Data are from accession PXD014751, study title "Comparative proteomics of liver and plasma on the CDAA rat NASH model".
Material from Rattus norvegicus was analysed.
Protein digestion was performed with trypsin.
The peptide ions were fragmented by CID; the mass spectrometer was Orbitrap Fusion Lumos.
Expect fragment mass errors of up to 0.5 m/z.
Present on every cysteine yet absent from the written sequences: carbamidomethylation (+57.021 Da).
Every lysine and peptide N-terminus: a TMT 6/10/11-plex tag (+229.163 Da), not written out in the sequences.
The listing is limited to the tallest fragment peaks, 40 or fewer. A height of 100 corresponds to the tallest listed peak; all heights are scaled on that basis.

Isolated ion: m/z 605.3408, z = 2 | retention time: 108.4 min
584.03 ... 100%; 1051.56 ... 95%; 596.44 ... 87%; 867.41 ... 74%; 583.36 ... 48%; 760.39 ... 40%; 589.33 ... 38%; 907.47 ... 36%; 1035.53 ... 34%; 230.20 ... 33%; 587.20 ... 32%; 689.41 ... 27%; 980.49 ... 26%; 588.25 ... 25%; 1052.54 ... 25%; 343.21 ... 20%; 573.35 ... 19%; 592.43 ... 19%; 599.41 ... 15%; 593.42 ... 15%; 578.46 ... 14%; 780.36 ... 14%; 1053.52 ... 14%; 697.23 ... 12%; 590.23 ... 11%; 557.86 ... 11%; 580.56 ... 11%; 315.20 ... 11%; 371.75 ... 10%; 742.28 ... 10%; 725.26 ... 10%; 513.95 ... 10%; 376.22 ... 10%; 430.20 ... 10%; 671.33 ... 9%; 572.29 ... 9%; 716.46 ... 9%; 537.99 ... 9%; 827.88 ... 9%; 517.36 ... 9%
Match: LSSATAFQR (99%)
PTMs: only the fixed ones
Formula: C50[13C]4H89N14[15N]O16
Matched intensity: 36%
Cleavages seen: 7 of 8
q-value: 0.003
Measured neutral mass: 1208.667 Da
Order not fixed by the main ion series: A4-T5
Assigned peaks: 315.20 = a1 | 343.21 = b1 | 430.20 = b2 | 517.36 = b3 | 596.44 = p-H2O^2+ | 671.33 = b5-H2O | 689.41 = b5 | 760.39 = b6 | 780.36 = y7 | 867.41 = y8 | 907.47 = b7 | 1035.53 = b8